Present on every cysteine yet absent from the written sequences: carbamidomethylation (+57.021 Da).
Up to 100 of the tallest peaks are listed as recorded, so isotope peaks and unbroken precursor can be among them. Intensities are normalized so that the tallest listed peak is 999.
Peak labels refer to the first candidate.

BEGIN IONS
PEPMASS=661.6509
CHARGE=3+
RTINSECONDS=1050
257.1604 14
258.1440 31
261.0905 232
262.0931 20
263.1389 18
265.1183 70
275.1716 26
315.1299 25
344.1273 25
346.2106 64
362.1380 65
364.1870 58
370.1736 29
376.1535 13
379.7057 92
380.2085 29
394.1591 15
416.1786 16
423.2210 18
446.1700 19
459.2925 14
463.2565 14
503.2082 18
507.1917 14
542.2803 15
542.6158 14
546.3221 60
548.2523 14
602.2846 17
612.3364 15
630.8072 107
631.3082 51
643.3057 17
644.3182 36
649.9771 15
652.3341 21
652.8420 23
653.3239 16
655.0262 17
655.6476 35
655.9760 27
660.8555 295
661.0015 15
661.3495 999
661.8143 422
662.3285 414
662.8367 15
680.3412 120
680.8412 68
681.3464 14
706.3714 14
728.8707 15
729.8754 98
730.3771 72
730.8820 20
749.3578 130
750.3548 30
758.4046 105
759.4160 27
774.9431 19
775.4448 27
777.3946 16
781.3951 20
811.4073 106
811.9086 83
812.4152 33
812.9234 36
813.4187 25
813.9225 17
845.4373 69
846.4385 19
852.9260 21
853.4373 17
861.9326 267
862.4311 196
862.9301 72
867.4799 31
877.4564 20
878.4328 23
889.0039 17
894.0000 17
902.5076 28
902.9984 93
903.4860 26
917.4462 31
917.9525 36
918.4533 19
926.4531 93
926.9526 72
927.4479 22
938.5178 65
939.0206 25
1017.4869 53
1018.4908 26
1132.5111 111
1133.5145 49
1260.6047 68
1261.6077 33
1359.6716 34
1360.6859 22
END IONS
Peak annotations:
y16^2+	861.9326
b2	261.0905
y16^2+ isotope	862.4311
y13^2+	680.3412
y11	1132.5111
y12^2+	630.8072
y15^2+	811.4073
y7	758.4046
y14^2+	729.8754
y17^2+	926.4531
y7^2+	379.7057
y15^2+ isotope	811.9086
y17^2+ isotope	926.9526
y16^2+ 2nd isotope	862.9301
y14^2+ isotope	730.3771
internal TY	265.1183
y8	845.4373
y13^2+ isotope	680.8412
y12	1260.6047
b3	362.1380
y3	346.2106
y5	546.3221
internal TYV	364.1870
y10	1017.4869
y12^2+ isotope	631.3082
y11 isotope	1133.5145
y15^2+ 3rd isotope	812.9234
y17-H2O^2+ isotope	917.9525
precursor-H2O^3+	655.6476
y13	1359.6716
y15^2+ 2nd isotope	812.4152
y12 isotope	1261.6077
y17-H2O^2+	917.4462
y2-NH3	258.1440
y7^2+ isotope	380.2085
precursor-H2O^3+ isotope	655.9760
y2	275.1716
y10 isotope	1018.4908
b3-H2O	344.1273
y13 isotope	1360.6859
y17^2+ 2nd isotope	927.4479
y16-H2O^2+	852.9260
y14^2+ 2nd isotope	730.8820
b2 isotope	262.0931
y8 isotope	846.4385
y17-H2O^2+ 2nd isotope	918.4533
internal YV	263.1389
y8^2+	423.2210
internal KDGD	416.1786
internal ETY	394.1591
internal TYVV	463.2565
b4-H2O	507.1917
y2-H2O	257.1604
y13^2+ 2nd isotope	681.3464
y4	459.2925
internal ETY-H2O	376.1535
Rank 1: METYVVKDGDSPDSIAQK
ID confidence: 99%
Other candidates: none found
Modified residues: none | Molecular formula: C84H135N21O32S | Share of listed intensity explained: 50% | Bonds covered: 14 of 17 | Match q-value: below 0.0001 | Source protein: Amidohydrolase-related domain-containing protein (MXAN_5572, Q1D0W2) | Location: 1-18 | Precursor neutral mass: 1981.931 Da

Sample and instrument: The biological source of the sample is Myxococcus xanthus DK 1622. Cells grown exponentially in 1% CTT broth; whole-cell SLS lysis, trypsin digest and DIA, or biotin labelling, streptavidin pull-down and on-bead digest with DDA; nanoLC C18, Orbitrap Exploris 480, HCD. Experimental condition: strain: DK1622 background; material: cells. enzyme=trypsin. For these measurements the instrument was Orbitrap Exploris 480 and fragmentation was done by HCD.